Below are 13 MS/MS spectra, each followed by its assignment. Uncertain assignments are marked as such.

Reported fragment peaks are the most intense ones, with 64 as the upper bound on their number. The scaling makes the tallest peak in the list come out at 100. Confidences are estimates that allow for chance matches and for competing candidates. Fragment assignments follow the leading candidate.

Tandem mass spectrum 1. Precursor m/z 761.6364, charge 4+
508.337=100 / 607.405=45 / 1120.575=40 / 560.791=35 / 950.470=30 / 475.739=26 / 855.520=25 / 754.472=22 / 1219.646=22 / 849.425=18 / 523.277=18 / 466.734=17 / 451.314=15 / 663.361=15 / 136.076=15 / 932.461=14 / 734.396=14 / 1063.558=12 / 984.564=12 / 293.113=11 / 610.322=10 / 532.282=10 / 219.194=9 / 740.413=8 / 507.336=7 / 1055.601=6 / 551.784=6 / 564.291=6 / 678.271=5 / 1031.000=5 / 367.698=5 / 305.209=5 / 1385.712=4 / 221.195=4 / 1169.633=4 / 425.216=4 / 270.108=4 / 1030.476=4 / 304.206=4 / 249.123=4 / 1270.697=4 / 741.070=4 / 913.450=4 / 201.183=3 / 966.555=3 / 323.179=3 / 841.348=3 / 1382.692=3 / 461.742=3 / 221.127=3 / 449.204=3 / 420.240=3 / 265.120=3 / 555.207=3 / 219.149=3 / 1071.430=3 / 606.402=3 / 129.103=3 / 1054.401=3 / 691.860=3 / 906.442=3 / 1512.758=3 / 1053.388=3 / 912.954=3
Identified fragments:
* 451.31 = y1
* 508.34 = y2
* 607.41 = y3
* 304.21 = y3++
* 754.47 = y4
* 855.52 = y5
* 984.56 = y6
* 1055.60 = y7
* 1169.63 = y8
* 1270.70 = y9
* 1385.71 = y10
* 912.95 = y13++
* 420.24 = b1
* 564.29 = b3
* 663.36 = b4
* 734.40 = b5
* 849.43 = b6
* 950.47 = b7
* 1063.56 = b8
* 1120.58 = b9
* 1219.65 = b10
* 1382.69 = b11
* 966.56 = y6-H2O
* 932.46 = b7-H2O
* 221.13 = int. TF-CO
* 249.12 = int. TF
* 293.11 = int. YE
* 449.20 = int. GVYE
* 555.21 = int. YEFD
* 136.08 = immonium Y
* 305.21 = cleaved tag
* 913.45 = y13++ M+1
Match: (+304.21)-DGSVADTLGVYEFDTNAETFVGK(+304.21)
Assignment confidence: 99%
Chemical formula: C121[13C]14H207N31[15N]2O46
Error: -3.9 ppm

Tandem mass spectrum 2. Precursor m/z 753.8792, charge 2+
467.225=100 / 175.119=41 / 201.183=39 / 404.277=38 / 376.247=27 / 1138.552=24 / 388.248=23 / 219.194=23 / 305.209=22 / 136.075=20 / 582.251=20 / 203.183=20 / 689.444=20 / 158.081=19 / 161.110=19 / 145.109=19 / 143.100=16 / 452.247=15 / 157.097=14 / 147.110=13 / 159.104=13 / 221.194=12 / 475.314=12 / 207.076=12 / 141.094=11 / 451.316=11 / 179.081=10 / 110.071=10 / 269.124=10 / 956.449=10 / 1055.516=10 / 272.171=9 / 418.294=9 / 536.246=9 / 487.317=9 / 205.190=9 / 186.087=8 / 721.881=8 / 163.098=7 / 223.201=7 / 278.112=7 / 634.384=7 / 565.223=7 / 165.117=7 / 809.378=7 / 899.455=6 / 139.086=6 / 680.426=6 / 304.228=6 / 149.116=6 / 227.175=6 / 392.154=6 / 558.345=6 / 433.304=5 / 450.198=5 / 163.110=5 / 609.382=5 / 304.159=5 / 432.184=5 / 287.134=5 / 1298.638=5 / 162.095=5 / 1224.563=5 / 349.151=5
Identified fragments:
* 175.12 = y1
* 304.16 = y2
* 467.23 = y3
* 582.25 = y4
* 809.38 = y6
* 956.45 = y7
* 1055.52 = y8
* 452.25 = b1
* 287.13 = y2-NH3
* 450.20 = y3-NH3
* 565.22 = y4-NH3
* 487.32 = b2-CH4SO
* 634.38 = b3-CH4SO
* 721.88 = prec-CH4SO++
* 136.08 = immonium Y
Match: (+304.21)-M(+15.99)VFVQN(+0.98)YER
Assignment confidence: 99%
Chemical formula: C60[13C]7H103N16[15N]O20S
Error: -3.5 ppm

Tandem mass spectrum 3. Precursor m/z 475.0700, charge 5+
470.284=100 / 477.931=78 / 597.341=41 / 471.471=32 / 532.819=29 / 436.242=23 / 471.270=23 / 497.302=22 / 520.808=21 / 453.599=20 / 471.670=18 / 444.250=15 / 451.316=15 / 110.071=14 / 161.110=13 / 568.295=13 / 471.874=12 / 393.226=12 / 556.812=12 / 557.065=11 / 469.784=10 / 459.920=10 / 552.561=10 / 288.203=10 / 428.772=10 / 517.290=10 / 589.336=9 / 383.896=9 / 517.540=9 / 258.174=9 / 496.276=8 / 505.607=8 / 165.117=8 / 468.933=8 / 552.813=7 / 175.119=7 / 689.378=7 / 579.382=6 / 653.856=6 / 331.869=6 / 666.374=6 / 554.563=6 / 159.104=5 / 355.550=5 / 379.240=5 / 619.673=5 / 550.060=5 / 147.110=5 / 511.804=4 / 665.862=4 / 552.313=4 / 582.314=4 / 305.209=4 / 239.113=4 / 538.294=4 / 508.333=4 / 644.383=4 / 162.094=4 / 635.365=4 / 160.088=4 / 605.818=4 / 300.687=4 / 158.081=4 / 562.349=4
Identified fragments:
* 175.12 = y1
* 258.17 = y4++
* 644.38 = y5
* 379.24 = y6++
* 428.77 = y7++
* 497.30 = y8++
* 331.87 = y8+++
* 532.82 = y9++
* 355.55 = y9+++
* 597.34 = y10++
* 665.86 = y11++
* 444.25 = y11+++
* 477.93 = y12+++
* 470.28 = b3++
* 520.81 = b4++
* 589.34 = b5++
* 393.23 = b5+++
* 653.86 = b6++
* 436.24 = b6+++
* 689.38 = b7++
* 459.92 = b7+++
* 505.61 = b8+++
* 511.80 = b4-H2O++
* 471.27 = prec-H2O^5
* 471.47 = prec-NH3^5
* 239.11 = int. TH
* 110.07 = immonium H
* 471.67 = prec-NH3^5 M+1
* 471.87 = prec-NH3^5 M+2
Match: (+304.21)-SK(+304.21)DTHEAHVIEAIRR as its M+1 isotope
Assignment confidence: 98%
Chemical formula: C88[13C]14H172N32[15N]2O30

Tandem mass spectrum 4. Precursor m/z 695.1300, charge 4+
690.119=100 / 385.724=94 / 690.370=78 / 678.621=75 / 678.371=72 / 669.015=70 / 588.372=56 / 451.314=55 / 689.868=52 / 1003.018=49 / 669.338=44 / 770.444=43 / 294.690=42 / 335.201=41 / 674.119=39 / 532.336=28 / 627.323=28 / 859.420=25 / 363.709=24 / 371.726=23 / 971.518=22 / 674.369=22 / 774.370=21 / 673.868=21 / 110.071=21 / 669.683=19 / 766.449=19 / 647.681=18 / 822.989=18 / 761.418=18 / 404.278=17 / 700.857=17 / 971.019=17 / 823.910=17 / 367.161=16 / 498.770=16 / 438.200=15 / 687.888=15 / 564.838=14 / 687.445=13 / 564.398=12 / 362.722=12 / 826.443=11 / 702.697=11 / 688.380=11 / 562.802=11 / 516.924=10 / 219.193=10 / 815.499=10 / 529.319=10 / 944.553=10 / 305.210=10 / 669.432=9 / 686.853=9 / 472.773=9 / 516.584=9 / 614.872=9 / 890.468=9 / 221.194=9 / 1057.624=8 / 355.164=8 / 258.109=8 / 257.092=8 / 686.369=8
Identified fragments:
* 451.31 = y1
* 588.37 = y2
* 294.69 = y2++
* 687.45 = y3
* 815.50 = y4
* 944.55 = y5
* 472.77 = y5++
* 1057.62 = y6
* 529.32 = y6++
* 564.84 = y7++
* 687.89 = y9++
* 761.42 = y10++
* 1003.02 = y14++
* 669.02 = y14+++
* 702.70 = y15+++
* 404.28 = b1
* 532.34 = b2
* 335.20 = b3++
* 770.44 = b4
* 385.72 = b4++
* 498.77 = b6++
* 562.80 = b7++
* 627.32 = b8++
* 700.86 = b9++
* 774.37 = b10++
* 823.91 = b11++
* 859.42 = b12++
* 669.43 = y3-H2O
* 971.02 = y14-CH4SO++
* 678.37 = prec-CH4SO++++
* 689.87 = prec-H2O++++
* 690.12 = prec-NH3++++
* 258.11 = int. EQ
* 110.07 = immonium H
* 305.21 = cleaved tag
* 678.62 = prec-CH4SO++++ M+1
* 690.37 = prec-NH3++++ M+1
* 971.52 = y14-CH4SO++ M+1
Match: (+304.21)-VQHTPEQEFM(+15.99)VALEQVHK(+304.21) as its M+3 isotope
Assignment confidence: 99%
Chemical formula: C109[13C]14H196N32[15N]2O36S

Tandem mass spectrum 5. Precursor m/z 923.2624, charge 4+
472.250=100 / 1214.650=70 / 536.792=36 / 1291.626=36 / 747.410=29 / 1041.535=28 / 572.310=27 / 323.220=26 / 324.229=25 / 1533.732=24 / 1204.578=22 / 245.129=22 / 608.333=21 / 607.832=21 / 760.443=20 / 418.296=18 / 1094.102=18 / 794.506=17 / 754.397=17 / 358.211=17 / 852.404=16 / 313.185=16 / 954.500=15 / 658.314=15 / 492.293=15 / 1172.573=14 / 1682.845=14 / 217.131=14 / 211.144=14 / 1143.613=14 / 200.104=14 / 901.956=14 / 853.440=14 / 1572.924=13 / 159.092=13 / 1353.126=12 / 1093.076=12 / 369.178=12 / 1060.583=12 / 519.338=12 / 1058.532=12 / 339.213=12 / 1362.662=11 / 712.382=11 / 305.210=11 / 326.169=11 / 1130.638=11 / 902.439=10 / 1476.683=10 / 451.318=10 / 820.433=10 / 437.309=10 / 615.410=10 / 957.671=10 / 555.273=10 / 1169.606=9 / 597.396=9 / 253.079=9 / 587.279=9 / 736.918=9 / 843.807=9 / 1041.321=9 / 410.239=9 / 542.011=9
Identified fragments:
* 472.25 = y4
* 587.28 = y5
* 658.31 = y6
* 1058.53 = y10
* 1172.57 = y11
* 1682.85 = y16
* 418.30 = b1
* 747.41 = b4
* 1143.61 = b8
* 1214.65 = b9
* 313.19 = int. ALQ
* 324.23 = int. LPL
* 326.17 = int. N(+0.98)PL
* 358.21 = int. PFL
* 410.24 = int. PALQ
* 437.31 = int. LPLL
* 305.21 = cleaved tag
Match: (+304.21)-LVDN(+0.98)PLDAAPFLPLLLPALQTNAESIADPEAR
Assignment confidence: 85%
Alternative assignments: something unlisted (15%)
Chemical formula: C160[13C]7H269N40[15N]O52
Error: +9.1 ppm

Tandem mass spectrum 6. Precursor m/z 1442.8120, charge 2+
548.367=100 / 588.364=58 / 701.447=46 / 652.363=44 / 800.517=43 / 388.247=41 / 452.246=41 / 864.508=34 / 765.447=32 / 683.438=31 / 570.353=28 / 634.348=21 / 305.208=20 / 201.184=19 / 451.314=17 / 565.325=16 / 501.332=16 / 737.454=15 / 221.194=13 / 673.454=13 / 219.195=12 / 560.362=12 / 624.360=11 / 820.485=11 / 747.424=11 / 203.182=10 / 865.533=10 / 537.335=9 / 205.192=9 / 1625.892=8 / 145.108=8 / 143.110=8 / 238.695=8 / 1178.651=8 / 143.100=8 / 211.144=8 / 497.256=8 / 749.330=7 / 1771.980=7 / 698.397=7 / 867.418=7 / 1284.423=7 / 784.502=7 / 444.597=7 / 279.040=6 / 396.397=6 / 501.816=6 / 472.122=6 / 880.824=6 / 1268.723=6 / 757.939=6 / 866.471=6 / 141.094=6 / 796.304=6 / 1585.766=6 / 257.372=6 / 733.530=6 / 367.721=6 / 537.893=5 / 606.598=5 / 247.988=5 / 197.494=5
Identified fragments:
* 451.31 = y1
* 548.37 = y2
* 820.49 = y6
* 1178.65 = y10
* 452.25 = b1
* 565.33 = b2
* 652.36 = b3
* 765.45 = b4
* 864.51 = b5
* 501.33 = b2-CH4SO
* 588.36 = b3-CH4SO
* 634.35 = b3-H2O
* 701.45 = b4-CH4SO
* 747.42 = b4-H2O
* 800.52 = b5-CH4SO
* 537.34 = a2
* 624.36 = a3
* 737.45 = a4
Match: (+304.21)-M(+15.99)LSIVPLLAGGGLYETGAGGSAPK(+304.21) as its M+1 isotope
Assignment confidence: 90%
Chemical formula: C115[13C]14H215N31[15N]2O38S

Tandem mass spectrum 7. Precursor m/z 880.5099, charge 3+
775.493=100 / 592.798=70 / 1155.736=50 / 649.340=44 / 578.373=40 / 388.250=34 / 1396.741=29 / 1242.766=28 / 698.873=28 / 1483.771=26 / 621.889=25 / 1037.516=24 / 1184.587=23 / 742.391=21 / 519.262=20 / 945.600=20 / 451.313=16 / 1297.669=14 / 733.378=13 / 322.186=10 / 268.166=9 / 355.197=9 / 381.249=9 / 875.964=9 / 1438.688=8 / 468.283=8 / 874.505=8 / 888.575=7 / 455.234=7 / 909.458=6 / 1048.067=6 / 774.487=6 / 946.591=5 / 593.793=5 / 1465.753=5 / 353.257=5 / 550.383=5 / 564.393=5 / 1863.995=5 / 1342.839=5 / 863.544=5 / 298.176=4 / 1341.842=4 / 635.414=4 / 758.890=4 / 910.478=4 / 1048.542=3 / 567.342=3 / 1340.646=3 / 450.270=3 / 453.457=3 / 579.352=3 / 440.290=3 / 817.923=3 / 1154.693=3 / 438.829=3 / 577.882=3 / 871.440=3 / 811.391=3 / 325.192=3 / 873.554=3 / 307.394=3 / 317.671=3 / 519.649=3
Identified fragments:
* 451.31 = y1
* 550.38 = y2
* 775.49 = y4
* 388.25 = y4++
* 888.58 = y5
* 945.60 = y6
* 1155.74 = y8
* 578.37 = y8++
* 1242.77 = y9
* 621.89 = y9++
* 1341.84 = y10
* 909.46 = b6
* 1037.52 = b7
* 1184.59 = b8
* 1297.67 = b9
* 1396.74 = b10
* 1483.77 = b11
* 1864.00 = b15
* 1465.75 = b11-H2O
* 874.51 = prec-NH3+++
* 268.17 = int. PLG
* 298.18 = int. SPL
* 355.20 = int. SPLG
* 381.25 = int. PLGL
* 1342.84 = y10 M+1
Match: (+304.21)-TAGM(+15.99)DLQFLVSPLGLPQVK(+304.21) as its M+1 isotope
Assignment confidence: 99%
Chemical formula: C106[13C]14H200N28[15N]2O33S

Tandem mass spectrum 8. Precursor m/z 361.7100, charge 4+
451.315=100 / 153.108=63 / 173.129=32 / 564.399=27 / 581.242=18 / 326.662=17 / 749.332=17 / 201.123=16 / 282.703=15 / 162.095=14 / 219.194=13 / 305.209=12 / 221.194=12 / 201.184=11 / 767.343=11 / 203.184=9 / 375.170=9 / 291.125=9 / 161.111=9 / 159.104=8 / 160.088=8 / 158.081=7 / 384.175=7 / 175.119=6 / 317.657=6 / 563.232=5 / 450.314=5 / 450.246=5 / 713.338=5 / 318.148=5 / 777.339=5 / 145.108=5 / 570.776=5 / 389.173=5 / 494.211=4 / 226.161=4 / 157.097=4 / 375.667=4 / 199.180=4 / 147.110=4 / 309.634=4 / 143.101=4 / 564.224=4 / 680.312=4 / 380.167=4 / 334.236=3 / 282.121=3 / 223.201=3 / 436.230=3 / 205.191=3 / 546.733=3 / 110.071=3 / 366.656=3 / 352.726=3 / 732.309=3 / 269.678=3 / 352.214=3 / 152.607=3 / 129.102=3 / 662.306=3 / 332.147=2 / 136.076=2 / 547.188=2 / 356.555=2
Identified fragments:
* 451.32 = y1
* 226.16 = y1++
* 564.40 = y2
* 282.70 = y2++
* 380.17 = b3
* 494.21 = b4
* 581.24 = b5
* 291.13 = b5++
* 680.31 = b6
* 767.34 = b7
* 384.18 = b7++
* 563.23 = b5-H2O
* 282.12 = b5-H2O++
* 662.31 = b6-H2O
* 332.15 = b6-NH3++
* 749.33 = b7-H2O
* 375.17 = b7-H2O++
* 375.67 = b7-NH3++
* 173.13 = int. SL-CO
* 201.12 = int. SL
* 110.07 = immonium H
Match: NQHNSVSLIK(+304.21)
Assignment confidence: 99%
Chemical formula: C55[13C]7H106N19[15N]O19
Error: -2.7 ppm

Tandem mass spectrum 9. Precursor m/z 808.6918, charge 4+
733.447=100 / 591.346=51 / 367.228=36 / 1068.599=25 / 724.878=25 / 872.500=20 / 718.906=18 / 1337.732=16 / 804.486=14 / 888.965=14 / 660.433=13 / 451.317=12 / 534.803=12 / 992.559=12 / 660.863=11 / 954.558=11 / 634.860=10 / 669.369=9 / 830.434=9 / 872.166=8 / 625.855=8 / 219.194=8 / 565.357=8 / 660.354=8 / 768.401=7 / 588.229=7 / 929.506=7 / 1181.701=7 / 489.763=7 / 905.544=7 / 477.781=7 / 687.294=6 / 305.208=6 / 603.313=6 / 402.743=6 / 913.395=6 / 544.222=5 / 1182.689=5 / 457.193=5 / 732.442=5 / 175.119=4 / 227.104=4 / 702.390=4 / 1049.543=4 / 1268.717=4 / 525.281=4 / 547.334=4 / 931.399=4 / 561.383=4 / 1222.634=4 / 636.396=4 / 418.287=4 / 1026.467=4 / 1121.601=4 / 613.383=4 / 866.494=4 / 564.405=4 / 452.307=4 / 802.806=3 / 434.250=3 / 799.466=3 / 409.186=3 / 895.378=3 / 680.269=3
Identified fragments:
* 451.32 = y1
* 565.36 = y2
* 636.40 = y3
* 733.45 = y4
* 367.23 = y4++
* 804.49 = y5
* 402.74 = y5++
* 905.54 = y6
* 992.56 = y7
* 1121.60 = y8
* 1222.63 = y9
* 724.88 = y11++
* 768.40 = y12++
* 888.97 = y15++
* 434.25 = b1
* 547.33 = b2
* 660.43 = b3
* 954.56 = b5
* 1068.60 = b6
* 1181.70 = b7
* 1268.72 = b8
* 603.31 = y9-NH3++
* 929.51 = y16-H2O++
* 1337.73 = b9-H2O
* 227.10 = int. PE
* 409.19 = int. FFN
* 457.19 = int. PETE
* 544.22 = int. PETES
Match: (+304.21)-EILFFNLSSVLGASPETESTAPANK(+304.21) as its M+1 isotope
Assignment confidence: 99%
Chemical formula: C131[13C]14H232N34[15N]2O46

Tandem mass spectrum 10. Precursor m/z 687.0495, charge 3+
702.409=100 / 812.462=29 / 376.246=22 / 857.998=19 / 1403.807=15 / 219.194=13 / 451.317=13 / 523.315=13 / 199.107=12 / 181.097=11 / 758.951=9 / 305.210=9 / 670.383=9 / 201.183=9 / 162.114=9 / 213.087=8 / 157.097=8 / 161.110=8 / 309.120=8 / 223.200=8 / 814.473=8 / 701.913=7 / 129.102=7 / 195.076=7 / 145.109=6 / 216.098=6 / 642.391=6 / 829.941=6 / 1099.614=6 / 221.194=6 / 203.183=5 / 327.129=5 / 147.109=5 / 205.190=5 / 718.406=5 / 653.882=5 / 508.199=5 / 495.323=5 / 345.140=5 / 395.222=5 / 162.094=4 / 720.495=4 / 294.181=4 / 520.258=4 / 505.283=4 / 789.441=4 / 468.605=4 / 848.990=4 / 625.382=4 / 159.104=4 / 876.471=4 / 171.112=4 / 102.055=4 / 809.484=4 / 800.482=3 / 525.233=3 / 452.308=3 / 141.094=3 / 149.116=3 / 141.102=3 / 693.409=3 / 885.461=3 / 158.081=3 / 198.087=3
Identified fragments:
* 812.46 = y7
* 718.41 = b4
* 789.44 = b5
* 876.47 = b6
* 102.06 = immonium E
* 305.21 = cleaved tag
Match: (+304.21)-EAVNASQELPLQEGLR as its M+1 isotope
Assignment confidence: 65%
Alternative assignments: something unlisted (35%)

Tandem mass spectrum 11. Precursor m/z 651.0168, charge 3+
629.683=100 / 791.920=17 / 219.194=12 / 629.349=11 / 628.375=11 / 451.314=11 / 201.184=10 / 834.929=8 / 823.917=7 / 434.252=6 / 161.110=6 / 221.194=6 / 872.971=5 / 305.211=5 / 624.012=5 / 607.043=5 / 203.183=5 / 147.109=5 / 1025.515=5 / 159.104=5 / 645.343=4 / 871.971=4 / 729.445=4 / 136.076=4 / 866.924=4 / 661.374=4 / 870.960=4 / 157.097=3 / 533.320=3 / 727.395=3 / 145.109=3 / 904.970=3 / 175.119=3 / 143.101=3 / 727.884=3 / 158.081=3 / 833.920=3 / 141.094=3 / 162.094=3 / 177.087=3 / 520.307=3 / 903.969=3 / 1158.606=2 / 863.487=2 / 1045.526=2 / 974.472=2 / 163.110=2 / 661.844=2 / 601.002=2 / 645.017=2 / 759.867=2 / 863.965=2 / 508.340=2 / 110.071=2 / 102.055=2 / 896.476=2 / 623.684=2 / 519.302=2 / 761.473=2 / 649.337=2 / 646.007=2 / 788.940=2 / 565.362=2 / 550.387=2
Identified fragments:
* 451.31 = y1
* 565.36 = y2
* 974.47 = y6
* 1045.53 = y7
* 1158.61 = y8
* 629.35 = y9++
* 434.25 = b1
* 729.45 = b4-CH4SO
* 629.68 = prec-CH4SO+++
* 645.02 = prec-H2O+++
* 645.34 = prec-NH3+++
* 102.06 = immonium E
* 305.21 = cleaved tag
Match: (+304.21)-EM(+15.99)IVLASGNENK(+304.21) with a sodium ion in place of a proton (+21.982 Da) (unlocalised)
Assignment confidence: 40%
Alternative assignments: something unlisted (60%)

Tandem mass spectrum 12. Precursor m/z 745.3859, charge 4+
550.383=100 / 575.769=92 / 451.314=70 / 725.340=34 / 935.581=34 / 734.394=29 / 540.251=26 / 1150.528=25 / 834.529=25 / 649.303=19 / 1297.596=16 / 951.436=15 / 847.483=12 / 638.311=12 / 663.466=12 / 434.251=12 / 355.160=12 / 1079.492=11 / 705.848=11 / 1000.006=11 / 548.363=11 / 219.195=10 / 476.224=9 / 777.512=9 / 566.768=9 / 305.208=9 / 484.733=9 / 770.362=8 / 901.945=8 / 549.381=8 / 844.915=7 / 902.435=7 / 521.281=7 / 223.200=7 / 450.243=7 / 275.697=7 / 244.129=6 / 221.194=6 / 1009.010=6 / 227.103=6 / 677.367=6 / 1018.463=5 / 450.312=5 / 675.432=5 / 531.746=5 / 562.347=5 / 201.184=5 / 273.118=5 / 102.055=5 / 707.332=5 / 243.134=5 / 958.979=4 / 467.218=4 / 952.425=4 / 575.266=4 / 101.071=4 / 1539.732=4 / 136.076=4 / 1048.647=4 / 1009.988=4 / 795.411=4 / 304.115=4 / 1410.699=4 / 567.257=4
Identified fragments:
* 451.31 = y1
* 550.38 = y2
* 275.70 = y2++
* 663.47 = y3
* 777.51 = y4
* 834.53 = y5
* 935.58 = y6
* 1048.65 = y7
* 434.25 = b1
* 638.31 = b3
* 725.34 = b4
* 951.44 = b6
* 1079.49 = b7
* 1150.53 = b8
* 1297.60 = b9
* 1410.70 = b10
* 1539.73 = b11
* 707.33 = b4-H2O
* 227.10 = int. PE
* 243.13 = int. LE
* 273.12 = int. TGN
* 304.12 = int. ESS
* 355.16 = int. PEQ
* 101.07 = immonium Q
* 102.06 = immonium E
Match: (+304.21)-Q(+0.98)GM(+15.99)SPEQAFLESSESITGNIVK(+304.21) as its M+1 isotope
Assignment confidence: 90%
Chemical formula: C114[13C]14H209N31[15N]2O45S

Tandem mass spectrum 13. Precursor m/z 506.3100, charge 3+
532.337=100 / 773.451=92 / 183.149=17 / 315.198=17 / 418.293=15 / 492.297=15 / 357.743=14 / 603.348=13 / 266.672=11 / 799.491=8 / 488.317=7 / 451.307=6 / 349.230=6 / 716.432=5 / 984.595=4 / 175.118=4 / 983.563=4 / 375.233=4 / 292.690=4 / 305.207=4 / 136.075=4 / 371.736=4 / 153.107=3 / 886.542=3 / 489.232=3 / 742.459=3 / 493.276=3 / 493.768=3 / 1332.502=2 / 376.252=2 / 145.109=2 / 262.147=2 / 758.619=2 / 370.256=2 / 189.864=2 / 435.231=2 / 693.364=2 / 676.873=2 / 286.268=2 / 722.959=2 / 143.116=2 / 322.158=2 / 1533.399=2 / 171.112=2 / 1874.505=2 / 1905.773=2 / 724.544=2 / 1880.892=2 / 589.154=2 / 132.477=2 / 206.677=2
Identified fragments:
* 175.12 = y1
* 262.15 = y2
* 375.23 = y3
* 488.32 = y4
* 603.35 = y5
* 716.43 = y6
* 773.45 = y7
* 886.54 = y8
* 492.30 = y9++
* 418.29 = b1
* 532.34 = b2
* 799.49 = b5
* 143.12 = int. IG-CO
* 171.11 = int. IG
Match: (+304.21)-LNPIGIDLLSR as its M+2 isotope
Assignment confidence: 99%
Chemical formula: C61[13C]7H119N18[15N]O19

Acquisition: The sample was obtained from Phaeodactylum tricornutum. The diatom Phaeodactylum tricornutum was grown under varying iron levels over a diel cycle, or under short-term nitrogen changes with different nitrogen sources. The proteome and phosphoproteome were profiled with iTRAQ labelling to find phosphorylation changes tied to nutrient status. The proteins were cleaved with trypsin. Instrument: LTQ Orbitrap Velos.